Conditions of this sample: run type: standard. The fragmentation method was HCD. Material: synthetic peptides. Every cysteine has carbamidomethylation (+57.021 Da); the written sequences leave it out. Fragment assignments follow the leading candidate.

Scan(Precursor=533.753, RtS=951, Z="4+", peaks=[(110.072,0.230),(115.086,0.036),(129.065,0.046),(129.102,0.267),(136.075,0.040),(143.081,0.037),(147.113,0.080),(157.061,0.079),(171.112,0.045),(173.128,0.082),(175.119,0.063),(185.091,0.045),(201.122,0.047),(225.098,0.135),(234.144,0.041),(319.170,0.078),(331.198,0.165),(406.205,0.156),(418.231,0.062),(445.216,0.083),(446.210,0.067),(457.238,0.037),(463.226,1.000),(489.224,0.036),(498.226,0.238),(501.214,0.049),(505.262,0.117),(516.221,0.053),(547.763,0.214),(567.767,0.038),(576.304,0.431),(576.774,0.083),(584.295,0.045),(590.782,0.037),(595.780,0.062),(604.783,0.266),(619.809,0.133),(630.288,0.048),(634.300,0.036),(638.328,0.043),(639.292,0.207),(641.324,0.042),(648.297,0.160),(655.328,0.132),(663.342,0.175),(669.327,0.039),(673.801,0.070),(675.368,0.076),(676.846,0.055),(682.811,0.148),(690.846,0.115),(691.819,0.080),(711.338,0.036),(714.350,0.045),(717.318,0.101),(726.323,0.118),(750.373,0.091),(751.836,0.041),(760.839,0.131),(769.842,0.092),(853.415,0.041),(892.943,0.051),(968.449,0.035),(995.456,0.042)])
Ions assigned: y1 (175.119), y3 (319.170), y4 (406.205), y5 (463.226), y6 (576.304), y7 (663.342), y8 (750.373), b2 (225.098), b10 (995.456), b10²⁺ (498.226), b11²⁺ (547.763), b13²⁺ (604.783), b14²⁺ (648.297), b15²⁺ (691.819), y5-H2O (445.216), b10-H2O²⁺ (489.224), b13-H2O²⁺ (595.780), b14-H2O²⁺ (639.292), b15-H2O²⁺ (682.811), b16-H2O²⁺ (726.323), b17-H2O²⁺ (769.842), parent³⁺ (711.338), internal AA-CO (115.086), internal AG (129.065), internal AA (143.081), internal LG (171.112), internal SL-CO (173.128), internal PS (185.091), internal SL (201.122), H immonium (110.072)
Best hit: HSCAARPSAGVGGSSSSLGSGSR (prob. 99%)
Modifications: only the fixed ones
Formula: C82H138N32O33S
Monoisotopic mass: 2130.9825 Da
Measured neutral mass: 2130.983 Da
Residues the ladder does not order: H1-S2, C3-G10, G21-S22